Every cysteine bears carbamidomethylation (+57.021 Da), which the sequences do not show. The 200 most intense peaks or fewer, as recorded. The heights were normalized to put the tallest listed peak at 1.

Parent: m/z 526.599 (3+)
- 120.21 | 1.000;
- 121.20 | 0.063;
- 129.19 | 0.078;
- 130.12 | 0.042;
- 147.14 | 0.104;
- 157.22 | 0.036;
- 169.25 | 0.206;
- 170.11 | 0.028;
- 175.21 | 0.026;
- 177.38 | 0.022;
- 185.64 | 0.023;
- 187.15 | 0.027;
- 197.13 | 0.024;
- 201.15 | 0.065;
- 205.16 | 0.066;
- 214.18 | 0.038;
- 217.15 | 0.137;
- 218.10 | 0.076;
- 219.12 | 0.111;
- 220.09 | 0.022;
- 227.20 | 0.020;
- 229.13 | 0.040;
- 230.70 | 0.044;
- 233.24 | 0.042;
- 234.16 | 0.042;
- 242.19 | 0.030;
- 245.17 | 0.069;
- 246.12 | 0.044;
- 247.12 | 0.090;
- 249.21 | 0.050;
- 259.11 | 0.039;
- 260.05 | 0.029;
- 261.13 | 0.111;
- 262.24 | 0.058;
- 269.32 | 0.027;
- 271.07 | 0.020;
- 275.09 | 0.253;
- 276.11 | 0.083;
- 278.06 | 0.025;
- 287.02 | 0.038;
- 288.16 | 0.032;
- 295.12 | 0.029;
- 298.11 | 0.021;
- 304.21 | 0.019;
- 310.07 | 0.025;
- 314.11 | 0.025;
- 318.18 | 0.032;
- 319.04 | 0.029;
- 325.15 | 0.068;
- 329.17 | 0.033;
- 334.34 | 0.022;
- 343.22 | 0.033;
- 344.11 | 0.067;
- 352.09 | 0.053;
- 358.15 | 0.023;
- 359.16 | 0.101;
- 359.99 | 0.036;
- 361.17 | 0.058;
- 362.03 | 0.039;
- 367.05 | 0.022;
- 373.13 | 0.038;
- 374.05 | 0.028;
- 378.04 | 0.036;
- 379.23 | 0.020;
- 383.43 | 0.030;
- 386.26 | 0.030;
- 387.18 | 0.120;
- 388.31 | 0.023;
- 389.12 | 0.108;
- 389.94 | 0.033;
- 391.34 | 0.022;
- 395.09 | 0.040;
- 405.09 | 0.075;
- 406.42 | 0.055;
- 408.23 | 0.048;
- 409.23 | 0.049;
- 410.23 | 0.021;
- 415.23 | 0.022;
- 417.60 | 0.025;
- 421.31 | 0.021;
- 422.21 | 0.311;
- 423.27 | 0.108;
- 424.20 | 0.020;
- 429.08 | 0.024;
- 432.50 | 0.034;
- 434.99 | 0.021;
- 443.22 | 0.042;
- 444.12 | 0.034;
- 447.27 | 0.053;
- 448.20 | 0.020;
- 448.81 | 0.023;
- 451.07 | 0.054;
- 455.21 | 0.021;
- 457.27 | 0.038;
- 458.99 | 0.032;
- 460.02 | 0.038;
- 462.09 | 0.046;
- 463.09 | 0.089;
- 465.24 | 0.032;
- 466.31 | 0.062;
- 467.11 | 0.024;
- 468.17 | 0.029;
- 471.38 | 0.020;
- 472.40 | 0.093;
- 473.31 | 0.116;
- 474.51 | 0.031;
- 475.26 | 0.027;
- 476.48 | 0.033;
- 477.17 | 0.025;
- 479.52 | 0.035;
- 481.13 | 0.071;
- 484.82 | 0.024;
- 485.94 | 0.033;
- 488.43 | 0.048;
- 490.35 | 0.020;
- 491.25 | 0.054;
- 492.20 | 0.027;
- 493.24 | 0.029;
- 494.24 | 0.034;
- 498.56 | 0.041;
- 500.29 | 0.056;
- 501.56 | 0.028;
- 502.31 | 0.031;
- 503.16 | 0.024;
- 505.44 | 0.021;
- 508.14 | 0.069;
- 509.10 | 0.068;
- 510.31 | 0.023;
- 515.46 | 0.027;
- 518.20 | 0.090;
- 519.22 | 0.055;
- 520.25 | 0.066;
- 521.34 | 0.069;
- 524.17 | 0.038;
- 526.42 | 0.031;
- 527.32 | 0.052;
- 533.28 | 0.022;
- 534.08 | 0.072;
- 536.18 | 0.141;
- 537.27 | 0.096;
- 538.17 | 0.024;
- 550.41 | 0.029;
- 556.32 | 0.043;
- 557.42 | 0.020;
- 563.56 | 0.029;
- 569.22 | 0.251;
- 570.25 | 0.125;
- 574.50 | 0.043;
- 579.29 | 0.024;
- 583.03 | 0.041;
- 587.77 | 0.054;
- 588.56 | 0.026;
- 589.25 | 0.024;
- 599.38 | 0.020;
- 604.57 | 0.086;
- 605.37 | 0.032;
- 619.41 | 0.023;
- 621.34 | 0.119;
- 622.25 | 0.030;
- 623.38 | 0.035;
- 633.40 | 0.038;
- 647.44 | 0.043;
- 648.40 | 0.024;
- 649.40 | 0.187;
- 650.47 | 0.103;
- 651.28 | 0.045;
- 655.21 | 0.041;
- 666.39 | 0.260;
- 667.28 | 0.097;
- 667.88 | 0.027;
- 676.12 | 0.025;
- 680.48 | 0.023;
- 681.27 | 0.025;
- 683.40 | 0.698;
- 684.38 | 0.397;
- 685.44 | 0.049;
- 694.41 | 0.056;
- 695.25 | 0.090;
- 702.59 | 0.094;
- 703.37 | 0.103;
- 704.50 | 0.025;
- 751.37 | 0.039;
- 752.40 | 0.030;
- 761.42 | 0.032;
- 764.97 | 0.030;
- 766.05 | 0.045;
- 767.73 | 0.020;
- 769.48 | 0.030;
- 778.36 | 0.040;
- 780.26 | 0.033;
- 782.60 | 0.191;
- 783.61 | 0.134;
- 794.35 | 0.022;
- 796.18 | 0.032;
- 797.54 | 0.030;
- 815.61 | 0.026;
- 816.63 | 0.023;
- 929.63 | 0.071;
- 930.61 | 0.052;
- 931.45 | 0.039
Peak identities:
120.21: immonium F
147.14: y1
217.15: a2
245.17: b2
275.09: y3
422.21: y4
423.27: y4+i
569.22: y5
570.25: y5+i
621.34: a6
649.40: b6
650.47: b6+i
666.39: y6-NH3
683.40: y6
684.38: y6+i
782.60: y7
First choice: IMEFGAFVNFFGAK
Match confidence: 99%
Could also be: none found
Mods: none; Formula: C77H108N16O18S; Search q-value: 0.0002; Protein: Polyribonucleotide nucleotidyltransferase (pnp, A9W8P8); Protein's organism: Methylorubrum extorquens; Order not shown by the fragments: I1-M2, E3-A6, G12-A13

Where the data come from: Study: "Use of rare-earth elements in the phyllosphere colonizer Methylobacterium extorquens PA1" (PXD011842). Species of origin: Methylorubrum extorquens PA1. Sample conditions: strain: PA1; material: bacterial cells. The proteins underwent trypsin digestion. Fragmentation by HCD; spectra measured on Orbitrap Fusion. MS2 resolution: low (0.5 m/z tolerance).